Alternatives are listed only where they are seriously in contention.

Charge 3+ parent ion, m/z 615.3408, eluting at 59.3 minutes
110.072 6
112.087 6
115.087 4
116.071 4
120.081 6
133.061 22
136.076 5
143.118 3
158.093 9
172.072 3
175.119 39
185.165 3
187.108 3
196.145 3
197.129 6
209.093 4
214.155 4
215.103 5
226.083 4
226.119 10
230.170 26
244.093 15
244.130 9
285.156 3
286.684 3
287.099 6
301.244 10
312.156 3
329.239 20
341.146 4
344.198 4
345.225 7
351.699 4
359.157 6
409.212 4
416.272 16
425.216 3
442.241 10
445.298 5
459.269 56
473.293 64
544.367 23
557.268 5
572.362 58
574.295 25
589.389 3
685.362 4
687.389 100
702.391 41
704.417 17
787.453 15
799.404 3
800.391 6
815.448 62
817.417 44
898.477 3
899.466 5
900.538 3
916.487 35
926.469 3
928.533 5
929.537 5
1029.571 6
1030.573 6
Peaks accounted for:
175.119  y1
345.225  y3
459.269  y4
574.295  y5
187.108  b2
244.130  b3
158.093  y1-NH3
442.241  y4-NH3
557.268  y5-NH3
226.119  b3-H2O
112.087  immonium R-NH3
230.170  cleaved tag
Possible peptides: {"VSGVDQIVDK(tmt)DNGIR": "80%"}
Precursor neutral mass: 1843.001 Da

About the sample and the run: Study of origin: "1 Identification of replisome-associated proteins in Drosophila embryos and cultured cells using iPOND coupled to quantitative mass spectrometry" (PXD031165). This one is from Drosophila melanogaster. For digestion, trypsin was used. Peptides were fragmented with HCD.